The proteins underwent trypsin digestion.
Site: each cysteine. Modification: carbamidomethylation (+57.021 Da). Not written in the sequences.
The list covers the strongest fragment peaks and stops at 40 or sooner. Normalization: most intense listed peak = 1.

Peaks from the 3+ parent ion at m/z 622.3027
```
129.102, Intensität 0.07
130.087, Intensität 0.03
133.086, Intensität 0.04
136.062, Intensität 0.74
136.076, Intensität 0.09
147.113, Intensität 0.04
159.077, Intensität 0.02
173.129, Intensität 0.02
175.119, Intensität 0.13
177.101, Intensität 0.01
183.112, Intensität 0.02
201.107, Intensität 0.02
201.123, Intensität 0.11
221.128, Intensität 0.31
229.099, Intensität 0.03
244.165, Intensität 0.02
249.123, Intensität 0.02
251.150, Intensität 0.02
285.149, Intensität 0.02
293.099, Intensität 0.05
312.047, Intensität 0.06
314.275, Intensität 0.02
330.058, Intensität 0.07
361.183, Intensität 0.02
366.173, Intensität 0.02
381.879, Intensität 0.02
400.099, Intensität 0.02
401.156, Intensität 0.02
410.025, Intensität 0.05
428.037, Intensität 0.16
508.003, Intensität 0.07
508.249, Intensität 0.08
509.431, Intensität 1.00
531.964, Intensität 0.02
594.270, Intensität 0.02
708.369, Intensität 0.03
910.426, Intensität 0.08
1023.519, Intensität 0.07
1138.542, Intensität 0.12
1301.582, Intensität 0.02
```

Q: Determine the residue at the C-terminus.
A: Arginine [R].

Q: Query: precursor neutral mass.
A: 1863.886 Da, the result of (m/z minus 1.00728) times 3.

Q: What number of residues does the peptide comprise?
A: 16 amino acid residues.

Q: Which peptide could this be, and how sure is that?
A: TFPMLHDLSDSLFADR (confidence 99%)

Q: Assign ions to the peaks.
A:
* 221.128 = a2
* 175.119 = y1
* 1138.542 = y10
* 508.249 = y4
* 910.426 = y8
* 1023.519 = y9
* 708.369 = y6
* 361.183 = y3
* 594.270 = int(PMLHD)
* 249.123 = b2

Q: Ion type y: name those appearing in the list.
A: y1, y3, y4, y6, y8, y9 and y10.